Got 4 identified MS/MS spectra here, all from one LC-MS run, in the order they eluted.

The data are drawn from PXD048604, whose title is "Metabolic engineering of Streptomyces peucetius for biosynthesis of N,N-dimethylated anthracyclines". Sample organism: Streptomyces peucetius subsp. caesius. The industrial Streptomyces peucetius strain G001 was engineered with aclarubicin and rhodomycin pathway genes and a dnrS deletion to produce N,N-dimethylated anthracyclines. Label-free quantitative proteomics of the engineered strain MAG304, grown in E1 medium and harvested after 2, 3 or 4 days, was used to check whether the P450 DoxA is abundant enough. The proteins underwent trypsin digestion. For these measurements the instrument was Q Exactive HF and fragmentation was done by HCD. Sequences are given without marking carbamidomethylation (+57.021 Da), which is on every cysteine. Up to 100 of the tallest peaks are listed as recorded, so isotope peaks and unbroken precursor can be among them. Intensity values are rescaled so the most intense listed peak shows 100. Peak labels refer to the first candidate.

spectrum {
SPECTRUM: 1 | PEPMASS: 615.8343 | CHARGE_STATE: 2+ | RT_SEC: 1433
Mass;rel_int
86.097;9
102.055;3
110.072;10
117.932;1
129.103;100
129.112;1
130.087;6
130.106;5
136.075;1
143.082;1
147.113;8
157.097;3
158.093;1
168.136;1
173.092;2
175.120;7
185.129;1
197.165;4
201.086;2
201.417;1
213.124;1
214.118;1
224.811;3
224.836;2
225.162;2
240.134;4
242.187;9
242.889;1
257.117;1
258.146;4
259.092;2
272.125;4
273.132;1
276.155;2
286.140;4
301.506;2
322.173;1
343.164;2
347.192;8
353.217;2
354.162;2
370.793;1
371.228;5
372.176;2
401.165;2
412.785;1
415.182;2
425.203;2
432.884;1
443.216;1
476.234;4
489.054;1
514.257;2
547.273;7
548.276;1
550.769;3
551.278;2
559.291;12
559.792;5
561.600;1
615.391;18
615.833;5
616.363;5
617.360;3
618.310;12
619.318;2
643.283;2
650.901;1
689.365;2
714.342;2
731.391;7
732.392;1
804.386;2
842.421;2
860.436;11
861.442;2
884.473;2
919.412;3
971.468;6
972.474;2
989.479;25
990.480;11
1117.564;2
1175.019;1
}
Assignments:
y1 +K	147.113
y2 +E	276.155
y3 +A	347.192
y4 +E	476.234
y5 +A	547.273
y6 +A	618.310
y7 +L	731.391
y8 +E	860.436
y9 +E	989.479
y10 +K	1117.564
y10++	559.291
b2 +LK	242.187
b3 +E	371.228
b8	884.473
y1-H2O	129.103
y1-NH3	130.087
y2-H2O	258.146
y8-H2O	842.421
y9-H2O	971.468
b2-NH3	225.162
b3-H2O	353.217
precursor++	615.833
internal-AA	143.082
internal-AE-CO	173.092
internal-LA	185.129
internal-AE	201.086
internal-EE	259.092
internal-AAE	272.125
internal-AAEA	343.164
internal-EEL	372.176
internal-AEAE	401.165
internal-EELA	443.216
immonium L/I	86.097
immonium E	102.055
y1-H2O isotope	130.106
y5 isotope	548.276
y10++ isotope	559.792
y6 isotope	619.318
y7 isotope	732.392
y8 isotope	861.442
y9-H2O isotope	972.474
y9 isotope	990.480
Best match: LKEELAAEAEK
Reliability: confident, 99%
Chemical formula: C53H91N13O20 | Calculated monoisotopic mass: 1229.6503 Da | Matched intensity: 73% | Bond coverage: 10 of 10 | Protein: DUF349 domain-containing protein (OGH68_06205, A0ABY6I2P8) | Location: 278-288 | Stretches of unproven order: none

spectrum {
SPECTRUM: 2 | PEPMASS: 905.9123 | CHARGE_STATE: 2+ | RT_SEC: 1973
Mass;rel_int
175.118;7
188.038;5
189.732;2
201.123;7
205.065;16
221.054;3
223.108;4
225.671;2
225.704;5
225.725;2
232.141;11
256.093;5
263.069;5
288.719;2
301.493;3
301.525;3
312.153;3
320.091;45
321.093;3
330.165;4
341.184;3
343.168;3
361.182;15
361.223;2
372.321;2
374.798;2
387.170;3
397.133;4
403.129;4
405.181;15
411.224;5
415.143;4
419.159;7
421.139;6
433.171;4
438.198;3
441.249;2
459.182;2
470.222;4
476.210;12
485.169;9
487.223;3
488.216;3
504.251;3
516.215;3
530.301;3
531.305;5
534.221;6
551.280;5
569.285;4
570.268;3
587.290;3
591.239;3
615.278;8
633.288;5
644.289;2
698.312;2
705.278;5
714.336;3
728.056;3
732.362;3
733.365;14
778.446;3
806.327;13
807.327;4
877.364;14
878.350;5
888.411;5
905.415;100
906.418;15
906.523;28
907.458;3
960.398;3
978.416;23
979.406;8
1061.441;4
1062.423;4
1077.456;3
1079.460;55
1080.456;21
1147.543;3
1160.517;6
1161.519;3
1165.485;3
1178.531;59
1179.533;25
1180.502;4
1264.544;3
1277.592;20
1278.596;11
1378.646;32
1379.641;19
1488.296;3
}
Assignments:
y1 +R	175.118
y2 +G	232.141
y3 +E	361.182
y4 +D	476.210
y5 +D	591.239
y6 +N	705.278
y7 +T	806.327
y8 +A	877.364
y9 +T	978.416
y10 +T	1079.460
y11 +V	1178.531
y12 +V	1277.592
y13 +T	1378.646
b2 +GM(ox)	205.065
b3 +D	320.091
b4 +I	433.171
b5 +T	534.221
b6 +V	633.288
b7 +V	732.362
y3-H2O	343.168
y4-NH3	459.182
y9-H2O	960.398
y10-H2O	1061.441
y10-NH3	1062.423
y11-H2O	1160.517
b3-CH4SO	256.093
b5-CH4SO	470.222
b5-H2O	516.215
b6-H2O	615.278
a4	405.181
internal-TV	201.123
internal-M(ox)D	263.069
internal-DIT-H2O	312.153
internal-DIT	330.165
b3 isotope	321.093
y7 isotope	807.327
y10 isotope	1080.456
y11-H2O isotope	1161.519
y11 isotope	1179.533
y12 isotope	1278.596
y13 isotope	1379.641
Best match: GM(ox)DITVVTTATNDDEGR
Reliability: confident, 99%
Chemical formula: C71H119N21O32S | Calculated monoisotopic mass: 1809.8051 Da | Matched intensity: 61% | Bond coverage: 15 of 16 | Protein: Large ribosomal subunit protein uL5 (rplE, A0ABY6IA52) | Location: 156-172 | Stretches of unproven order: G1-M2

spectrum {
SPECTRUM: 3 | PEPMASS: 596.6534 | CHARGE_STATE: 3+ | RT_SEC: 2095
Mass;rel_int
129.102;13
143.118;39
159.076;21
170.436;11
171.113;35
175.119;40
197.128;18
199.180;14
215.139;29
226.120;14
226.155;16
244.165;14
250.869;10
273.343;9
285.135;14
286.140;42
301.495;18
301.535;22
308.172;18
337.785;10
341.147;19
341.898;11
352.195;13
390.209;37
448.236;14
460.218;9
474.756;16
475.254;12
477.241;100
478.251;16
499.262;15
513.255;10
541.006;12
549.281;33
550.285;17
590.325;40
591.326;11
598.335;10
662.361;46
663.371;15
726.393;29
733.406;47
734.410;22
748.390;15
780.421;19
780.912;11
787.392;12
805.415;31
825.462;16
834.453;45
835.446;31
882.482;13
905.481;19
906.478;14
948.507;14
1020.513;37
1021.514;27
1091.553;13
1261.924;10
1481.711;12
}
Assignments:
y1 +R	175.119
y4 +GTG	390.209
y5 +S	477.241
y6 +I	590.325
y8 +GT	748.390
y9 +G	805.415
b2 +IT	215.139
b3 +H	352.195
b4 +F	499.262
b5 +V	598.335
b7 +AG	726.393
b8 +V	825.462
b9 +G	882.482
y5-NH3	460.218
b2-H2O	197.128
y6 isotope	591.326
Best match: ITHFVAGVGTGGTISGTGR
Reliability: confident, 99%
Chemical formula: C77H126N24O25 | Calculated monoisotopic mass: 1786.9326 Da | Matched intensity: 33% | Bond coverage: 13 of 18 | Protein: Cystathionine beta-synthase (OGH68_14155, A0ABY6I955) | Location: 173-191 | Stretches of unproven order: I1-T2, A6-G7, G12-T13, G16-G18

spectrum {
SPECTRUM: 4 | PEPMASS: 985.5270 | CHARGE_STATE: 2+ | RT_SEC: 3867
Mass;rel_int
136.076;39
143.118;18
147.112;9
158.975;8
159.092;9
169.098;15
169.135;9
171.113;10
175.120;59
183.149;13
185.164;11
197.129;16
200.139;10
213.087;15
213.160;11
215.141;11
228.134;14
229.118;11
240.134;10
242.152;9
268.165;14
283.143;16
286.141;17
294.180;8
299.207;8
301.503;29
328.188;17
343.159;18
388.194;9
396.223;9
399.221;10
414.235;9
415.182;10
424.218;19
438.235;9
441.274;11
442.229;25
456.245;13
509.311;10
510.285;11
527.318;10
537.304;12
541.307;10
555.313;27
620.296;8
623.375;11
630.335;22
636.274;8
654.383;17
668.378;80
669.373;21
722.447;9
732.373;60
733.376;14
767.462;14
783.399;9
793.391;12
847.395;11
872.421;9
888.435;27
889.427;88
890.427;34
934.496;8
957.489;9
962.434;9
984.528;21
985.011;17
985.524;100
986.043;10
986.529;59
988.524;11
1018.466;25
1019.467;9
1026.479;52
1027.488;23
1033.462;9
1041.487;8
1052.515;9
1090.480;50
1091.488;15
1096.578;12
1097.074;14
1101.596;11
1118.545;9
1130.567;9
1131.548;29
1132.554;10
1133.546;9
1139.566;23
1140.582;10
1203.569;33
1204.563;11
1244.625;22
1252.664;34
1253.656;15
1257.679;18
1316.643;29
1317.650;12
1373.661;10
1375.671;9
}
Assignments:
y1 +R	175.120
y6	732.373
y7 +D	847.395
y8 +D	962.434
y9 +A	1033.462
y10 +G	1090.480
y11 +I	1203.569
y12 +L	1316.643
b5	442.229
b6 +L	555.313
b7 +V	654.383
b8 +L	767.462
y7-CH4SO	783.399
y10-CH4SO	1026.479
y11-CH4SO	1139.566
b5-H2O	424.218
b6-H2O	537.304
a5	414.235
a6	527.318
internal-GGL	228.134
internal-IGA	242.152
internal-GLD	286.141
internal-DLV	328.188
internal-GGLD	343.159
internal-GLDL	399.221
internal-LDLV	441.274
y6 isotope	733.376
y10-CH4SO isotope	1027.488
y10 isotope	1091.488
y11 isotope	1204.563
y12 isotope	1317.650
Best match: VGGLDLVLIGADDPEAM(ox)LR
Reliability: fairly confident, 90%
Chemical formula: C85H144N22O29S | Calculated monoisotopic mass: 1969.0190 Da | Matched intensity: 35% | Bond coverage: 10 of 18 | Protein: Carbohydrate kinase family protein (OGH68_09480, A0ABY6I3Y2) | Location: 136-154 | Stretches of unproven order: V1-D5, P14-L18